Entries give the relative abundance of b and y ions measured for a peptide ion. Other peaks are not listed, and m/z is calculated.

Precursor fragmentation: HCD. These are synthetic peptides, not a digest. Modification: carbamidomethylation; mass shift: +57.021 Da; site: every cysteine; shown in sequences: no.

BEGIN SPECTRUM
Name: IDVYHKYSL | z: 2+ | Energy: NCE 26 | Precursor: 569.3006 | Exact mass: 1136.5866
  [110.071, 30] [imm(H)]
  [132.102, 60] [y1]
  [219.134, 270] [y2]
  [229.118, 529] [b2]
  [324.179, 40] [y5^2]
  [328.187, 320] [b3]
  [382.197, 50] [y3]
  [405.711, 140] [y6^2]
  [455.245, 859] [y7^2]
  [460.237, 110] [b7^2]
  [491.250, 30] [b4]
  [503.753, 390] [b8^2]
  [510.292, 290] [y4]
  [512.759, 999] [y8^2]
  [628.309, 110] [b5]
  [647.351, 569] [y5]
  [756.404, 120] [b6]
  [810.414, 549] [y6]
  [909.483, 280] [y7]
  [919.467, 190] [b7]
  [1006.499, 80] [b8]
  [1024.510, 340] [y8]
END SPECTRUM

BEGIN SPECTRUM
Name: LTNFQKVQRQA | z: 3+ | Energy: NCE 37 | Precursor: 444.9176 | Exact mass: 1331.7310
  [215.139, 260] [b2]
  [218.114, 50] [y2]
  [329.182, 30] [b3]
  [365.222, 150] [y6^2]
  [374.215, 330] [y3]
  [429.251, 60] [y7^2]
  [502.273, 729] [y4]
  [502.785, 100] [y8^2]
  [559.807, 150] [y9^2]
  [601.342, 999] [y5]
  [729.437, 909] [y6]
  [857.495, 430] [y7]
  [1004.564, 50] [y8]
END SPECTRUM

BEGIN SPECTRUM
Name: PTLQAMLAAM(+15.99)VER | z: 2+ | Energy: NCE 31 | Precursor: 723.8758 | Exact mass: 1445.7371
  [175.119, 190] [y1]
  [199.108, 669] [b2]
  [304.162, 70] [y2]
  [312.192, 260] [b3]
  [403.230, 70] [y3]
  [440.250, 500] [b4]
  [511.287, 430] [b5]
  [550.265, 110] [y4]
  [568.284, 30] [y10^2]
  [621.302, 380] [y5]
  [624.826, 30] [y11^2]
  [642.328, 210] [b6]
  [692.340, 799] [y6]
  [755.412, 110] [b7]
  [805.424, 669] [y7]
  [826.449, 60] [b8]
  [897.486, 40] [b9]
  [936.464, 749] [y8]
  [1007.501, 999] [y9]
  [1044.522, 10] [b10]
  [1135.560, 569] [y10]
  [1248.644, 300] [y11]
  [1349.692, 130] [y12]
END SPECTRUM

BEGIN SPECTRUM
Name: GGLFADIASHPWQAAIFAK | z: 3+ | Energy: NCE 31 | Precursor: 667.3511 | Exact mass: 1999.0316
  [115.050, 20] [b2]
  [147.113, 260] [y1]
  [183.113, 70] [y3^2]
  [218.150, 250] [y2]
  [228.134, 689] [b3]
  [365.218, 310] [y3]
  [375.203, 90] [b4]
  [446.240, 60] [b5]
  [478.302, 100] [y4]
  [516.287, 110] [y9^2]
  [549.340, 60] [y5]
  [561.267, 50] [b6]
  [584.817, 150] [y10^2]
  [620.377, 90] [y6]
  [628.333, 170] [y11^2]
  [663.851, 310] [y12^2]
  [674.351, 20] [b7]
  [690.838, 20] [b13^2]
  [720.393, 340] [y13^2]
  [748.435, 80] [y7]
  [777.907, 709] [y14^2]
  [813.425, 999] [y15^2]
  [886.960, 609] [y16^2]
  [934.515, 80] [y8]
  [1031.567, 839] [y9]
  [1168.626, 80] [y10]
  [1255.658, 60] [y11]
END SPECTRUM

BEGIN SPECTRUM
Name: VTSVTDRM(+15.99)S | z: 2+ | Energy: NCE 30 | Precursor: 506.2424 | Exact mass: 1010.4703
  [106.050, 30] [y1]
  [201.123, 410] [b2]
  [288.155, 40] [b3]
  [362.668, 30] [y6^2]
  [409.186, 70] [y3]
  [456.708, 60] [y8^2]
  [524.213, 90] [y4]
  [625.261, 589] [y5]
  [724.329, 230] [y6]
  [811.361, 999] [y7]
  [912.409, 270] [y8]
END SPECTRUM